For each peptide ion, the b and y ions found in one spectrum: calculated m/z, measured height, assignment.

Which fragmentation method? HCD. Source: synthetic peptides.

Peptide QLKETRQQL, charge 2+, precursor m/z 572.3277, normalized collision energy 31
[242.150,11] b2
[442.751,11] b7^2
[451.756,25] y7^2
[506.780,15] b8^2
[508.298,8] y8^2
[544.320,9] y4
[645.368,45] y5
[774.410,79] y6
[902.505,100] y7
[1015.589,6] y8

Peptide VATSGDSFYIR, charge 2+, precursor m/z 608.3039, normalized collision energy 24
[171.113,81] b2
[175.119,11] y1
[272.160,30] b3
[288.203,7] y2
[359.193,5] b4
[416.214,3] b5
[451.266,13] y3
[472.727,8] y8^2
[523.251,100] y9^2
[531.241,4] b6
[558.770,13] y10^2
[598.335,14] y4
[618.273,1] b7
[685.367,25] y5
[800.394,20] y6
[857.415,71] y7
[928.405,1] b9
[944.447,72] y8
[1041.489,1] b10
[1045.495,93] y9
[1116.532,20] y10

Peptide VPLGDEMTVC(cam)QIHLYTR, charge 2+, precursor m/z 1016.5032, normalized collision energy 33
[175.119,29] y1
[197.128,58] b2
[276.167,22] y2
[310.213,6] b3
[439.230,54] y3
[482.261,15] b5
[552.314,49] y4
[611.304,15] b6
[689.373,75] y5
[742.344,12] b7
[802.457,29] y6
[843.392,8] b8
[861.901,28] y14^2
[918.443,8] y15^2
[930.516,23] y7
[942.460,6] b9
[966.969,68] y16^2
[1090.546,100] y8
[1189.615,46] y9
[1290.662,66] y10
[1421.703,29] y11
[1480.692,5] b13
[1550.745,18] y12
[1722.794,15] y14

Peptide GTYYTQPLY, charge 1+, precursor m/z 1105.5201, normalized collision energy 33
[159.076,6] b2
[182.081,13] y1
[295.165,52] y2
[322.140,43] b3
[392.218,100] y3
[485.203,16] b4
[520.277,3] y4
[586.251,22] b5
[714.309,6] b6
[811.362,3] b7